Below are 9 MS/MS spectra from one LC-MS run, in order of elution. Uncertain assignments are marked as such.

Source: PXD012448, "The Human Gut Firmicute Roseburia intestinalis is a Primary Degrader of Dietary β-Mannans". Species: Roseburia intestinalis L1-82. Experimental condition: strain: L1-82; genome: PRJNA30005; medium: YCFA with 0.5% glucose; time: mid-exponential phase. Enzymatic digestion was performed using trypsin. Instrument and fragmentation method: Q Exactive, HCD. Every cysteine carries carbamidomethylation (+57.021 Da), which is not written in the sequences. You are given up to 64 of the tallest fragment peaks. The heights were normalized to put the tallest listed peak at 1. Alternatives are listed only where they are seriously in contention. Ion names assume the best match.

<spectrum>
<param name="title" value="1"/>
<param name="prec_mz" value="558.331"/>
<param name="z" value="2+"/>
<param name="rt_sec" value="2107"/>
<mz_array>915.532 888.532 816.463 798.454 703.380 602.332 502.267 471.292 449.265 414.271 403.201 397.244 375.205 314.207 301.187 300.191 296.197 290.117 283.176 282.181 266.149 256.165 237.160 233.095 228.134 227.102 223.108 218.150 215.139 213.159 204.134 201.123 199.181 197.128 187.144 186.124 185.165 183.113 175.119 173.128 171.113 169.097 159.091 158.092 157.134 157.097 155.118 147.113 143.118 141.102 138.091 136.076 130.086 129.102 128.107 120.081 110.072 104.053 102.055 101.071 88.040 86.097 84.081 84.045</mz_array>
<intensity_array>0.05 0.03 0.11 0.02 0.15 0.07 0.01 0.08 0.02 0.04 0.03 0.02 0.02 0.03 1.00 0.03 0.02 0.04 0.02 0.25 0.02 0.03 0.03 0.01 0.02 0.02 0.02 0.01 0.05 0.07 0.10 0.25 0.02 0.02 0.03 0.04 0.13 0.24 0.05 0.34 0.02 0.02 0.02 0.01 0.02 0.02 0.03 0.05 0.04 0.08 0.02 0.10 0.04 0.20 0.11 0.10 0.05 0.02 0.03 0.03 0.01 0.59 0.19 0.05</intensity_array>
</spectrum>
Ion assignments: nothing assigned
Peptide call: unassigned

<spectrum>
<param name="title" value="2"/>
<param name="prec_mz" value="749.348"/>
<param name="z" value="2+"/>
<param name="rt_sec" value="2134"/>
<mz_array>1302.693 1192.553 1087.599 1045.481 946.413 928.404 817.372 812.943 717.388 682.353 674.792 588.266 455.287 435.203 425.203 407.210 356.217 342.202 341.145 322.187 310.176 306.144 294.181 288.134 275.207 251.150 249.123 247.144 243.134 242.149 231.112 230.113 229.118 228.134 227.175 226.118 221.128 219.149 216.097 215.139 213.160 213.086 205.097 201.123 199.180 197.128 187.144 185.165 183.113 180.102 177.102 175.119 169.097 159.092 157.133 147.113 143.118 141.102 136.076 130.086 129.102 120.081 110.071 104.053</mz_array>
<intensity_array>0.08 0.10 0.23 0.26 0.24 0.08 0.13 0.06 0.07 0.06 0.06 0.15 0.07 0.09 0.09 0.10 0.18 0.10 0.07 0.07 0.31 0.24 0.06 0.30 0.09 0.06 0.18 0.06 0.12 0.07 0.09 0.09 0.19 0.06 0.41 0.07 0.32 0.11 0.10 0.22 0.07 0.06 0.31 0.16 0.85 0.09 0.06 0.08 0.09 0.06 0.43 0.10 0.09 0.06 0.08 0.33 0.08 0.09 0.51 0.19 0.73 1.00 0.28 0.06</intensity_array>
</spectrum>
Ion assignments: imm F (120.081), y1-H2O (129.102), imm Y (136.076), a2 (177.102), y1 (147.113), FT-CO internal (221.128), b2 (205.097), y2 (310.176), b3-H2O (288.134), y8 (1045.481), y7 (946.413), b3 (306.144), y1-NH3 (130.086), VE internal (229.118), FT internal (249.123), VE-CO internal (201.123), y4 (588.266), y6 (817.372), FV-CO internal (219.149), y9 (1192.553), y3 (425.203), TQ internal (230.113), b4-H2O (435.203), FT-H2O internal (231.112), y7-H2O (928.404), FV internal (247.144)
Peptide call: GFTFVETQYDYK (prob. 99%)
Modifications: none
Monoisotopic mass: 1496.6824 Da
Matched intensity: 59%
Bond coverage: 9 of 11
Residues whose order the peaks leave open: G1-F2, T7-Q8

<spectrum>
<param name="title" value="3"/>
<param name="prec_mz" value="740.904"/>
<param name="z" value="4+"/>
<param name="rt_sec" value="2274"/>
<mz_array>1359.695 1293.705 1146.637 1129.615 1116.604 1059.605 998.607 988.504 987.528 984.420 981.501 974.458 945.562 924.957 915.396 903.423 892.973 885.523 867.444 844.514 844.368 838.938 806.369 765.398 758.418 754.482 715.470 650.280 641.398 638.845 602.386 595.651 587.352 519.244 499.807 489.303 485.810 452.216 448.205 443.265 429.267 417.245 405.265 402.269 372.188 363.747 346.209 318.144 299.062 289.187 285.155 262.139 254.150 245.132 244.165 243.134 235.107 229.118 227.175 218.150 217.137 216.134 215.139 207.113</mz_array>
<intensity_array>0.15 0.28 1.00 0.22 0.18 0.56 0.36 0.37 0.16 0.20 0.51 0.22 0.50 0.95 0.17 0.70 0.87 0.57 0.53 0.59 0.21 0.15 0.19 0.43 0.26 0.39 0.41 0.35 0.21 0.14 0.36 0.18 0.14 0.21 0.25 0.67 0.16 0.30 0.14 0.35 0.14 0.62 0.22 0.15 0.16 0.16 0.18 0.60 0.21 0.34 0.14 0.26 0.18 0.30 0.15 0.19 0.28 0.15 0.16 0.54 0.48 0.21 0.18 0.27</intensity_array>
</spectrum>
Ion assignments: y18 2+ (924.957), y4 (417.245), b8 (885.523), y2 (218.150), y17 2+ (867.444), y19 2+ (981.501), y15 2+ (765.398), b7 (754.482), y10 (988.504), b9 (998.607), b8 2+ (443.265), y8 (758.418), b9 2+ (499.807), b2 (216.134), b6 (641.398), y11 (1116.604), y3 (346.209), NEK internal (372.188), y13 (1359.695), y16 2+ (838.938), y6 (587.352), GLN internal (285.155)
Peptide call: SKKPTVLMILDGFGLNEKTEGNAVAQAK with an M+1 precursor (prob. 99%)
Modifications: none
Monoisotopic mass: 2958.5848 Da
Matched intensity: 37%
Bond coverage: 17 of 27
Residues whose order the peaks leave open: S1-K2, K3-V6, G14-L15, N16-E17, T19-E20, G21-N22, A23-V24, A27-K28

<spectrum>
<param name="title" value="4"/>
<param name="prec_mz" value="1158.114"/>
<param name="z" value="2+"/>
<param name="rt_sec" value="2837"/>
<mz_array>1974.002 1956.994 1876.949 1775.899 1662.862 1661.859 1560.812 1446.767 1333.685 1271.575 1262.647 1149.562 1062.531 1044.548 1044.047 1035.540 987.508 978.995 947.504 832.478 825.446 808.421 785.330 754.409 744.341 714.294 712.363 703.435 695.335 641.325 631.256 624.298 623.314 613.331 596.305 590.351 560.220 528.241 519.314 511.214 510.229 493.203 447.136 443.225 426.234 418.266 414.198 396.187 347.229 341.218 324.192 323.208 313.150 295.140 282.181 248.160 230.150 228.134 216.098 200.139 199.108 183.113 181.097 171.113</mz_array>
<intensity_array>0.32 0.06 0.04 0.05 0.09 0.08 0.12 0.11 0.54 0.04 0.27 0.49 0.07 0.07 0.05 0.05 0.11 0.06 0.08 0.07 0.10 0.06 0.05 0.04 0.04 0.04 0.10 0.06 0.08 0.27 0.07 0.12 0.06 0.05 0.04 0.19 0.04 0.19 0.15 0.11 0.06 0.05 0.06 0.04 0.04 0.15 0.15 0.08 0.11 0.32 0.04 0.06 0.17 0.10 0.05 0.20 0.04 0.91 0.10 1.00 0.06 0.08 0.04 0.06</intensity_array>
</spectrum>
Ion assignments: a2 (200.139), b2 (228.134), y13 (1333.685), y11 (1149.562), b3 (341.218), y19 (1974.002), PTNTNI internal (641.325), y12 (1262.647), y2 (248.160), PTNTN internal (528.241), y6 (590.351), PTN internal (313.150), PTNT internal (414.198), y4 (418.266), y5 (519.314), y15 (1560.812), y14 (1446.767), y3 (347.229), y19 2+ (987.508), PTN-H2O internal (295.140), TN internal (216.098), y16 iso1 (1662.862), y9 (947.504), y16 (1661.859), y10 (1062.531), y20 2+ iso1 (1044.548), y8 (832.478), b3-H2O (323.208), PT internal (199.108), y19-NH3 2+ (978.995), y7 (703.435), y12-NH3 2+ (623.314), AV internal (171.113), SDDE internal (447.136), y17 (1775.899), y20 2+ (1044.047), b10-NH3 (1035.540), b7 (754.409), y2-H2O (230.150), PT-H2O internal (181.097), NTNI internal (443.225), LPTN internal (426.234), y18 (1876.949), b3-NH3 (324.192)
Peptide call: NILPTNTNIAISDDEIATAVTK with an M+1 precursor (prob. 99%)
Modifications: none
Monoisotopic mass: 2313.2064 Da
Matched intensity: 85%
Bond coverage: 19 of 21
Residues whose order the peaks leave open: N1-I2, T21-K22

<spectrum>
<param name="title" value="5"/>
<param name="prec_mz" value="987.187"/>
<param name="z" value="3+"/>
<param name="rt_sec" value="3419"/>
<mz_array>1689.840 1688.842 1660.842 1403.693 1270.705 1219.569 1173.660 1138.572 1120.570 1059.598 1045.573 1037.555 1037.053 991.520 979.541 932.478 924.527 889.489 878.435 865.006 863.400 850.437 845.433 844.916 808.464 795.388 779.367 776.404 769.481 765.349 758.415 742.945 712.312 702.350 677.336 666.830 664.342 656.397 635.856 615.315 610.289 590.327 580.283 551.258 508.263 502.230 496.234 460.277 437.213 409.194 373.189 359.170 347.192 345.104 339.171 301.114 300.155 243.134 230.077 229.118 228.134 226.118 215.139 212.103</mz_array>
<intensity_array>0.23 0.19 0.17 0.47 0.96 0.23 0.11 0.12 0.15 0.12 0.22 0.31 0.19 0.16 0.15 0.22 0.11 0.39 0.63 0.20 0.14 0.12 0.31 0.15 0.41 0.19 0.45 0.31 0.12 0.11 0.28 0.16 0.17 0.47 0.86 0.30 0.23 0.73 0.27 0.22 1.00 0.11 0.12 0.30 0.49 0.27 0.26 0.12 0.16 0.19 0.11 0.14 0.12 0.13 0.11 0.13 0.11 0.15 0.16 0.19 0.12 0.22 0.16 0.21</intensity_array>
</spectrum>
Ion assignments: b10 2+ (610.289), y12 (1270.705), y6 (656.397), b4 (508.263), b12 (1403.693), b12 2+ (702.350), b11 2+ (666.830), PGAFE internal (502.230), y12 2+ (635.856), b8 2+ (496.234), b10 (1219.569), b14 iso1 (1689.840), PGAFEI internal (615.315), PGA internal (226.118), b14 (1688.842), b3 (409.194), ID internal (229.118), b13 2+ (795.388), a14 (1660.842), PEEQID internal (712.312), EI-CO internal (215.139), b14 2+ (844.916), EI internal (243.134), b6-NH3 2+ (359.170), b7 (863.400), y4 (460.277), y7 (769.481), y3 (347.192), y11 (1173.660), DLA internal (300.155), PGAF internal (373.189)
Peptide call: RHDVPEEQIDLAWVPGAFEIPVIAEK with an M+1 precursor (prob. 99%)
Modifications: none
Monoisotopic mass: 2957.5287 Da
Matched intensity: 53%
Bond coverage: 14 of 25
Residues whose order the peaks leave open: R1-D3, P5-E7, I9-D10, G16-E19, P21-V22, A24-K26

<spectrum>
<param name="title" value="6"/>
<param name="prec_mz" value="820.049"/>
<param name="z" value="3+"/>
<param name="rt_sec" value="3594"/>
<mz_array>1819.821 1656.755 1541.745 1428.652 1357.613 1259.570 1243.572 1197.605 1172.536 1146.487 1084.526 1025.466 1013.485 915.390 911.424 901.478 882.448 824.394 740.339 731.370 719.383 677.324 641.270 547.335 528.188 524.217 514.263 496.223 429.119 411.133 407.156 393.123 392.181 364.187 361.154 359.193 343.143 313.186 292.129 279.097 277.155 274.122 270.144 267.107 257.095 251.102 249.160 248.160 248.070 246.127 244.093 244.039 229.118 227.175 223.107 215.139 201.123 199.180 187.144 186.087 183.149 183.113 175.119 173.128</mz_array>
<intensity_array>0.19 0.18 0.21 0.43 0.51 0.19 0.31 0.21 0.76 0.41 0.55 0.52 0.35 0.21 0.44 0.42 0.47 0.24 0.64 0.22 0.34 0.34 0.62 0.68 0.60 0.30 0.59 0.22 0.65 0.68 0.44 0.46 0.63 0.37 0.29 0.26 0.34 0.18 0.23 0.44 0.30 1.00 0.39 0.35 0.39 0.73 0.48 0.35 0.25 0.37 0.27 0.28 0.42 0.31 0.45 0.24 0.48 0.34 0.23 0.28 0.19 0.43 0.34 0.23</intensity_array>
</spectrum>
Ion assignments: b2 (274.122), y9 (1172.536), CSY internal (411.133), IYD internal (392.181), y4 (514.263), y8 (1025.466), y11 (1357.613), CSY-H2O internal (393.123), y7 (911.424), y12 (1428.652), SYI internal (364.187), a2 (246.127), y2 (248.160), b3-H2O (343.143), y5 (677.324), y10 (1243.572), b4 (524.217), b3 (361.154), y3-H2O (359.193), y6 (824.394), a4 (496.223), y13 (1541.745), b7 (915.390), y15 (1819.821), y14 (1656.755)
Peptide call: ICSYIYDLANAFNSFYHETK with an M+2 precursor (prob. 99%)
Modifications: only the fixed ones
Monoisotopic mass: 2455.1154 Da
Matched intensity: 40%
Bond coverage: 16 of 19
Residues whose order the peaks leave open: I1-C2, H17-E18, T19-K20

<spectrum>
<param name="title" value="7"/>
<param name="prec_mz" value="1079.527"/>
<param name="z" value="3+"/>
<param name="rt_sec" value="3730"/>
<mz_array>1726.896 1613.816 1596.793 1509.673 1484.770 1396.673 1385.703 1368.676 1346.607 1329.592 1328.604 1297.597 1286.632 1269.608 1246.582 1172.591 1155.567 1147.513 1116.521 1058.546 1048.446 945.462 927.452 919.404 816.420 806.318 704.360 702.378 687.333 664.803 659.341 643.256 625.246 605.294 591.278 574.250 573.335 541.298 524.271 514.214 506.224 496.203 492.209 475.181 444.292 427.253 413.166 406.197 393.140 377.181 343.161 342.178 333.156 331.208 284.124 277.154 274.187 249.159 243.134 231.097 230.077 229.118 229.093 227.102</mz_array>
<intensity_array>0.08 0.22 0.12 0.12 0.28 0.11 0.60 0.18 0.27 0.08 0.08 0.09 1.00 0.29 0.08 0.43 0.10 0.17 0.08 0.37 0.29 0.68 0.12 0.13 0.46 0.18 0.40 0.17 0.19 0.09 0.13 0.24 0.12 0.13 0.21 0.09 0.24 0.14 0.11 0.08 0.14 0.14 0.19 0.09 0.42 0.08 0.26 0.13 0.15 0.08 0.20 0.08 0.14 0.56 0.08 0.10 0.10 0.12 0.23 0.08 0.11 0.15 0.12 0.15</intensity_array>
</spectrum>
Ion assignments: y11 (1286.632), y8 (945.462), y12 (1385.703), y3 (331.208), y7 (816.420), y10 (1172.591), y4 (444.292), b6 (704.360), y9 (1058.546), y11-NH3 (1269.608), y13 (1484.770), b12 (1346.607), PEGE internal (413.166), y5 (573.335), PEGETE internal (643.256), LE internal (243.134), y14 (1613.816), IDN internal (343.161), b6-NH3 (687.333), y12-NH3 (1368.676), y6 (702.378), DNY internal (393.140), PE internal (227.102), ID internal (229.118), b5 (541.298), IDNY internal (506.224), EYL internal (406.197), y14-NH3 (1596.793), YL-CO internal (249.159), b13 (1509.673), NN internal (229.093), y8-H2O (927.452), b5-NH3 (524.271), DN internal (230.077), y10-NH3 (1155.567), y2 (274.187), YL internal (277.154), PEG internal (284.124), ET internal (231.097), b10 (1116.521), y15 (1726.896), PEGET internal (514.214), b12-H2O (1328.604), NNL internal (342.178), b12-NH3 (1329.592), b4 (427.253)
Peptide call: VVIDNYPEGETEYLEVVNNLENEELGVR with an M+1 precursor (prob. 99%)
Modifications: none
Monoisotopic mass: 3234.5568 Da
Matched intensity: 81%
Bond coverage: 19 of 27
Residues whose order the peaks leave open: V1-D4, P7-E10, T11-E12, V27-R28

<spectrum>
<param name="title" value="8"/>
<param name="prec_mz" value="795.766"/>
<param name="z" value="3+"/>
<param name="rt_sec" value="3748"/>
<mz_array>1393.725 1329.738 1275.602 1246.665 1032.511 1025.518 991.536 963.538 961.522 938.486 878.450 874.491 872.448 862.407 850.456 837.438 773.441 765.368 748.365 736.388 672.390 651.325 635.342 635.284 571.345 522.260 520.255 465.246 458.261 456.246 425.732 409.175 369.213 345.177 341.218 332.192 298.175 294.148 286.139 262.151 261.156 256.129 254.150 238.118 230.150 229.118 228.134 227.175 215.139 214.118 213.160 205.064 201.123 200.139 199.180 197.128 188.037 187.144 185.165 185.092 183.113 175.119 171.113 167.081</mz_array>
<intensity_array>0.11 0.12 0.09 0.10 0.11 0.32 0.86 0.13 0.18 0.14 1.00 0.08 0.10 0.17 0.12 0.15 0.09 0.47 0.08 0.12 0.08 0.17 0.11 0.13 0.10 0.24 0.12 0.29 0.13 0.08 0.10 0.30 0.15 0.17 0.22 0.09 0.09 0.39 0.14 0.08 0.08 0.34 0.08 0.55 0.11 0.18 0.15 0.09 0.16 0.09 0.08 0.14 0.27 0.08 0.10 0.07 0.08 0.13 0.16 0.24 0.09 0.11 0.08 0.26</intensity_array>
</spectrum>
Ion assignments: b7 (878.450), b8 (991.536), PSA-H2O internal (238.118), b6 (765.368), y2 (294.148), PSA internal (256.129), y9 (1025.518), y3 (409.175), b4 (465.246), a2 (201.123), PS-H2O internal (167.081), y4 (522.260), PS internal (185.092), NLL internal (341.218), b2 (229.118), y9-CH4SO (961.522), b5 (651.325), y3-CH4SO (345.177), TL internal (215.139), LV-CO internal (185.165), LPSA internal (369.213), y7 (837.438), NL internal (228.134), y8 (938.486), y4-CH4SO (458.261), TL-CO internal (187.144), a8 (963.538), y6 (736.388), a7 (850.456), y13 (1393.725), y5 (635.342), y2-CH4SO (230.150), b11 (1246.665), LL-CO internal (199.180), y5-CH4SO (571.345), y7-CH4SO (773.441), LPS internal (298.175), LL internal (227.175), PSALS internal (456.246), y6-CH4SO (672.390), y8-CH4SO (874.491), LV internal (213.160), NL-CO internal (200.139), TL-H2O internal (197.128)
Peptide call: DLVHWNLLPSALSTTTLLDM(ox)K with an M+1 precursor (prob. 90%)
Modifications: oxidation on M20
Monoisotopic mass: 2383.2457 Da
Matched intensity: 82%
Bond coverage: 15 of 20
Residues whose order the peaks leave open: D1-L2, V3-H4, P9-A11, M20-K21

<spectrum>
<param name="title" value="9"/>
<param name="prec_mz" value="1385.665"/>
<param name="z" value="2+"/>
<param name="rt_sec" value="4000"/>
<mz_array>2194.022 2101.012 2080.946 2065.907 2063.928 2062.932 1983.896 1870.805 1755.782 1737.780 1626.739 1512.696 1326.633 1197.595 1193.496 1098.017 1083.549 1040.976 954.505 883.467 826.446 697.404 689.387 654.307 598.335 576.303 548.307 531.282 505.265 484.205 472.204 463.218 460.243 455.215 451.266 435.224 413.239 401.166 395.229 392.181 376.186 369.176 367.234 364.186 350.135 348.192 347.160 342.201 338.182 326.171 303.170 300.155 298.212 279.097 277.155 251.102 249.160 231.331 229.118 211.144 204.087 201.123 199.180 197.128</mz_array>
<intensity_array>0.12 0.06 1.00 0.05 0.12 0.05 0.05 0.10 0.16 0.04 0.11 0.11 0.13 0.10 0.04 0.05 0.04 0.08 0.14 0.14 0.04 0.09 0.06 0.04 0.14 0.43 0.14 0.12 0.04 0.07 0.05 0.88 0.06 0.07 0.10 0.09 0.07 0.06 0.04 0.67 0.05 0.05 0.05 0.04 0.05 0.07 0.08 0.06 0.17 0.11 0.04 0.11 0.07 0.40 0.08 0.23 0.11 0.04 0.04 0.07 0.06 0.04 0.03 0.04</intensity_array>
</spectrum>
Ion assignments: y18 (2080.946), b4 (463.218), b3 (392.181), b5 (576.303), b2 (279.097), a2 (251.102), y2 (338.182), y15 (1755.782), y4 (598.335), a5 (548.307), y7 (883.467), y8 (954.505), y11 (1326.633), y18-NH3 (2063.928), y19 (2194.022), y13 (1512.696), y14 (1626.739), PLD internal (326.171), YI-CO internal (249.160), y10 (1197.595), y3 (451.266), y16 (1870.805), y5 (697.404), a4 (435.224), y18 2+ (1040.976), YI internal (277.155), YIA internal (348.192), IAL internal (298.212), LP internal (211.144), PLDE internal (455.215), b6 (689.387), LDEN internal (472.204), EVF internal (376.186), y17 (1983.896), y18-H2O (2062.932), y6 (826.446), y15-H2O (1737.780), a3 (364.186), y9 (1083.549), LD internal (229.118), LD-CO internal (201.123)
Peptide call: DYIALLPLDENGEENEAGEVFIYR with an M+1 precursor (prob. 99%)
Modifications: none
Monoisotopic mass: 2768.3181 Da
Matched intensity: 83%
Bond coverage: 20 of 23
Residues whose order the peaks leave open: D1-Y2, G12-E13, Y23-R24